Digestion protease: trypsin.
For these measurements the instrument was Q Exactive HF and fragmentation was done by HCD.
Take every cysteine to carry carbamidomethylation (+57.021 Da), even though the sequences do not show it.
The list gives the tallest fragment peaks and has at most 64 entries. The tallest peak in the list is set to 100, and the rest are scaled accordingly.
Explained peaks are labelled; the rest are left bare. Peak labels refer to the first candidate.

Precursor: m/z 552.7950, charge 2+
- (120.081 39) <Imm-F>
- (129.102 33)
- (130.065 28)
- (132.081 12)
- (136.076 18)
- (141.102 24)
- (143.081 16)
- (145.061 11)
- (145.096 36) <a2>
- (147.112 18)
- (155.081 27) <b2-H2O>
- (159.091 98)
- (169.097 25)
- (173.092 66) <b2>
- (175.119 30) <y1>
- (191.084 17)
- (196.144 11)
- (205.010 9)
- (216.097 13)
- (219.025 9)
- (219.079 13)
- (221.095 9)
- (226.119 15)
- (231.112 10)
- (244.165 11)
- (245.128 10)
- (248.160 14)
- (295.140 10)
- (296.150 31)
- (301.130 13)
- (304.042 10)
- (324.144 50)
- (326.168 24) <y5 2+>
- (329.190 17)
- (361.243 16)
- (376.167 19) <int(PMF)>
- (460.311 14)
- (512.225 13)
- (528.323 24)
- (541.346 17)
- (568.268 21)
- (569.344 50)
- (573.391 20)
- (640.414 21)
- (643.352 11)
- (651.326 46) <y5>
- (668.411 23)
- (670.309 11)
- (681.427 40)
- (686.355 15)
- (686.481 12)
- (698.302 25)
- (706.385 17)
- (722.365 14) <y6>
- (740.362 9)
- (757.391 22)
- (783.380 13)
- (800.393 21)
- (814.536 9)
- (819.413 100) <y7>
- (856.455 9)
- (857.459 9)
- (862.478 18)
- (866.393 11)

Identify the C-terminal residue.
R, arginine.

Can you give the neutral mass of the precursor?
A neutral mass of 1103.575 Da follows from (m/z − 1.00728) × 2.

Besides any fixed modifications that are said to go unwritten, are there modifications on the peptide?
No, none to report.

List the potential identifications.
TALPAPMFTR, very high